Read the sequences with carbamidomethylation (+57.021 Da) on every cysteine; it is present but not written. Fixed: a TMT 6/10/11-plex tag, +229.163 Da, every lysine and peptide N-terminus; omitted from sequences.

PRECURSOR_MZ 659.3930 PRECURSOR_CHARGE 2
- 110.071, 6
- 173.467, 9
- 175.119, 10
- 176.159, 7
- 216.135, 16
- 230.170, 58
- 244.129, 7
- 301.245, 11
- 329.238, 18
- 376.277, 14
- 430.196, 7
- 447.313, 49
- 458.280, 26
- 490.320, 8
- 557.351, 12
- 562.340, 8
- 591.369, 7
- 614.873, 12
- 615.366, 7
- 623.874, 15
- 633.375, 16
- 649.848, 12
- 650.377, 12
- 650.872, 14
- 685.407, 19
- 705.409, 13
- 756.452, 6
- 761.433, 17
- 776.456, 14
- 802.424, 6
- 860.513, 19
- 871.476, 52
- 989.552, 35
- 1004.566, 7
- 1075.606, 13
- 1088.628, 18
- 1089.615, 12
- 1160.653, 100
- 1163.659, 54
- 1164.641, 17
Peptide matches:
1. VEVQADKA | confident, 99%
PTMs: only the fixed ones
Formula: C52[13C]8H102N12[15N]2O18
Cleavages seen: 7 of 7
Protein match: Pherophorin domain-containing protein (CHLRE_07g330750v5, A0A2K3DJV6)
Taxon: Chlamydomonas reinhardtii
Precursor neutral mass: 1316.771 Da
Peaks accounted for:
| m/z | ion |
|---|---|
| 230.170 | cleaved tag |
| 301.245 | a1 |
| 329.238 | b1 |
| 447.313 | y2 |
| 458.280 | b2 |
| 557.351 | b3 |
| 562.340 | y3 |
| 614.873 | b7++ |
| 615.366 | y4-H2O |
| 633.375 | y4 |
| 650.377 | precursor-H2O++ |
| 650.872 | precursor-NH3++ |
| 685.407 | b4 |
| 756.452 | b5 |
| 761.433 | y5 |
| 860.513 | y6 |
| 871.476 | b6 |
| 989.552 | y7 |

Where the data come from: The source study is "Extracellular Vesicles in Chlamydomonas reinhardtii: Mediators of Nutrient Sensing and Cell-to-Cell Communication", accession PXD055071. The origin of the sample is Chlamydomonas reinhardtii. Conditions of this sample: material: extracellular vesicles from culture medium. enzyme=trypsin. Acquisition: HCD on Orbitrap Fusion.